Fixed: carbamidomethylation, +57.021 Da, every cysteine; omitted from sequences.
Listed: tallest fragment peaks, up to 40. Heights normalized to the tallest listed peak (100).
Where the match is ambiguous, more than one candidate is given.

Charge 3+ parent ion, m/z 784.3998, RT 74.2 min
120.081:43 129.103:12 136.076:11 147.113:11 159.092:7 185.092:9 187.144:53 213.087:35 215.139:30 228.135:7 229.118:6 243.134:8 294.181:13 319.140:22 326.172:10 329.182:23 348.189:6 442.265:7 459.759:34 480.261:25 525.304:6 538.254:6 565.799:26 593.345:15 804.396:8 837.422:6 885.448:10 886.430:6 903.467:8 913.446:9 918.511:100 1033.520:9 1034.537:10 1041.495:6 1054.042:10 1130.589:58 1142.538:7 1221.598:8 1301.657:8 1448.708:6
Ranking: {"TLNLTCTVFGNPDPEVIWFK": "high"}
Elemental formula: C109H163N25O31S | Backbone bonds with an ion: 12 of 19 | From protein: Myomesin-2 (MYOM2, P54296)
Interpreted peaks:
ion	m/z
y1	147.113
y2	294.181
y3	480.261
y4	593.345
y7	918.511
y7^2+	459.759
y9	1130.589
y9^2+	565.799
y11	1301.657
b2	215.139
b3	329.182
b4	442.265
b7	804.396
b8	903.467
b11	1221.598
y1-H2O	129.103
b5-H2O	525.304
b8-H2O	885.448
b8-NH3	886.430
a2	187.144
internal PD-CO	185.092
internal PD	213.087
internal LN	228.135
internal EV	229.118
internal FGN	319.140
internal PEV	326.172
internal PDPEV	538.254
Imm-F	120.081
Imm-W	159.092

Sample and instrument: The biological material was derived from Homo sapiens. The digestion used trypsin. The spectra were recorded with HCD fragmentation.